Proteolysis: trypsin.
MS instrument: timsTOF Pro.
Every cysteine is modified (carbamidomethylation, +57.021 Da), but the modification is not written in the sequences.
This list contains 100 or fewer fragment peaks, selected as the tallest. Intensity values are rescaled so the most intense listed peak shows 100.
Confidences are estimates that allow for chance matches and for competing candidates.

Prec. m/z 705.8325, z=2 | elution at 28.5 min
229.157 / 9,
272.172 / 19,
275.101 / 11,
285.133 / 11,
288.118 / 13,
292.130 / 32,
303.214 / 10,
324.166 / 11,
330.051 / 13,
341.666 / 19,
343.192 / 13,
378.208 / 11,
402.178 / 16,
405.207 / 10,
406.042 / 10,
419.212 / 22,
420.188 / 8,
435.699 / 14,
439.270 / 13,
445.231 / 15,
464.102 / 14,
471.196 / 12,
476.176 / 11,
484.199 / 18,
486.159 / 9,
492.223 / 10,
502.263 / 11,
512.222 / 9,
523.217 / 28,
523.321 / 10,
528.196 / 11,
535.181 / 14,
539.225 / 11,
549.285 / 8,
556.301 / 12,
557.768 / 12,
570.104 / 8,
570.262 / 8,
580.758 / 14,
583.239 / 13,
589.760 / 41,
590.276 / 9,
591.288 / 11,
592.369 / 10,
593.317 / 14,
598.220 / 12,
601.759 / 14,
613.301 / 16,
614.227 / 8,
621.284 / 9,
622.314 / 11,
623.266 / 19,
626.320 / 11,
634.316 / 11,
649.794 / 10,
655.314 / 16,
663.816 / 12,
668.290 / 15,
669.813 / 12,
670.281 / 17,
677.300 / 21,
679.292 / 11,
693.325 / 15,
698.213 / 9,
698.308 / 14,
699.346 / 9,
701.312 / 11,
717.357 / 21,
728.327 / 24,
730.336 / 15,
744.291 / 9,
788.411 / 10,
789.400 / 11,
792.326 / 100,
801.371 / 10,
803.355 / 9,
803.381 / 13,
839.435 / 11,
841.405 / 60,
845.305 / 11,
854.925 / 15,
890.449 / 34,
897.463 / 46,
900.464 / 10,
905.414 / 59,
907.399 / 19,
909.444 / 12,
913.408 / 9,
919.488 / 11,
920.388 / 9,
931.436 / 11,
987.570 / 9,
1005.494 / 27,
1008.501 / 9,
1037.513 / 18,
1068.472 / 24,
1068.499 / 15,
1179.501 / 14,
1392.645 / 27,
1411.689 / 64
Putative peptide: LTQYIDSNGM(+15.99)PR
Assignment confidence: 0.99
Other contenders: none in contention
Precursor mass error: -7.4 ppm
Share of listed intensity explained: 25%
Bonds covered: 7 of 11
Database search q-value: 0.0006
Measured neutral mass: 1409.650 Da
Marked peaks: [(272.172, "y2"), (419.212, "y3"), (590.276, "y5"), (677.300, "y6"), (792.326, "y7"), (905.414, "y8"), (1068.472, "y9"), (343.192, "b3"), (402.178, "y3-NH3"), (613.301, "y6-CH4SO"), (728.327, "y7-CH4SO"), (1179.501, "y10-NH3"), (589.760, "y10-H2O++"), (717.357, "b6-NH3"), (803.381, "b7-H2O")]